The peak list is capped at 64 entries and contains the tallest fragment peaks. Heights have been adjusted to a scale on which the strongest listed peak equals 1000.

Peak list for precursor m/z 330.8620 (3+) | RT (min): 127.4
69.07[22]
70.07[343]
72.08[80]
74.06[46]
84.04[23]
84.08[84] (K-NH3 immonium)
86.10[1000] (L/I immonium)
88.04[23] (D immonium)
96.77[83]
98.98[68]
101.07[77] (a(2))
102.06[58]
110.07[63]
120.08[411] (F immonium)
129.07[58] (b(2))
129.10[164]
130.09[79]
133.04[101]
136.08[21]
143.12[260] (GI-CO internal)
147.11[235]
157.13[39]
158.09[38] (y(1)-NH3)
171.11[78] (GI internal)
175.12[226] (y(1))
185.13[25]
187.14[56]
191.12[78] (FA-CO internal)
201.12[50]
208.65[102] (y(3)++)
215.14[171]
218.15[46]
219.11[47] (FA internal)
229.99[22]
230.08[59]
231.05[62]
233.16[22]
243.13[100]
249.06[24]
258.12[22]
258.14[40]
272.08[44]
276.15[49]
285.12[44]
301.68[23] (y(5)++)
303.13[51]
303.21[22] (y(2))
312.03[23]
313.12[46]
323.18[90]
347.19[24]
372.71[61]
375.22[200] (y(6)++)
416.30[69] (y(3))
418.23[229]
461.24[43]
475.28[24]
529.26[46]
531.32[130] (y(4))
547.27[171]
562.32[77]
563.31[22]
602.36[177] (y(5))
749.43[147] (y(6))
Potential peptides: {"AGIFADLKR": 0.99}
PTMs: none | Chemical formula: C45H75N13O12 | Precursor mass error: -1.7 ppm | Share of listed intensity explained: 51% | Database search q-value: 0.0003 | Neutral mass: 989.564 Da

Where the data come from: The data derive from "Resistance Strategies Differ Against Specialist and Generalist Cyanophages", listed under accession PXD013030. Enzyme used for proteolysis: trypsin. Precursors were fragmented using HCD; instrument: Q Exactive.